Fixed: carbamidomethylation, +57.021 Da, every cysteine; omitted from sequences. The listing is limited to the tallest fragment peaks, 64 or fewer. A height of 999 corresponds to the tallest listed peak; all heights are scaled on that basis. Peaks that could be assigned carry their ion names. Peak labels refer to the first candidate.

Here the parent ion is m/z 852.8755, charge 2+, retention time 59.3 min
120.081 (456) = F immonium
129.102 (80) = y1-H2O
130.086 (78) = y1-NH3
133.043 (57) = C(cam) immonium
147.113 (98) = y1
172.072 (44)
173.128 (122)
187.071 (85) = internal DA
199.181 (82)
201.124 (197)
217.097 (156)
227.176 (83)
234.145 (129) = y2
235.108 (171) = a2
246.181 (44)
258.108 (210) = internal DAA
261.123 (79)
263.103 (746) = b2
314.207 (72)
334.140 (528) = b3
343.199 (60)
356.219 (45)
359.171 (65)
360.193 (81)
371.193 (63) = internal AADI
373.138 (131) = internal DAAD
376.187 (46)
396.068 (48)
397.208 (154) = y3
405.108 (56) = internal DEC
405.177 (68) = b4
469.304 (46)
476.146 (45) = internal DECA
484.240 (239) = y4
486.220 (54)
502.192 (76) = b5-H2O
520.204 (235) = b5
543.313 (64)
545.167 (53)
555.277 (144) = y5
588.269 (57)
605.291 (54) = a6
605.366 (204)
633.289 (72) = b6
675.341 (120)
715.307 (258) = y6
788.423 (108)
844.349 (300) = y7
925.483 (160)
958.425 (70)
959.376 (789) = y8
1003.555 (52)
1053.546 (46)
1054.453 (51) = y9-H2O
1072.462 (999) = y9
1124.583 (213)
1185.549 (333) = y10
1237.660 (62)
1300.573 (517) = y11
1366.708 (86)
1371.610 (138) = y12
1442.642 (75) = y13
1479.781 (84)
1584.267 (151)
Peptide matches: {"FDAADIIDECASYSK": "high"}
Mods: only the fixed ones
Matched intensity: 72%
Bonds covered: 13 of 14
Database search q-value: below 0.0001
Observed mass: 1703.736 Da
Probable co-eluting peptide: LILEIAQHLGENTVR/2 at m/z 853.48, with b2 (227.18); b4 (469.30); y6 (675.34); y7 (788.42); y8 (925.48); y9 (1053.55); y10 (1124.58); y11 (1237.66); y12 (1366.71)

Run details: Sampled organism(s): Schistosoma mansoni. Digestion enzyme: trypsin.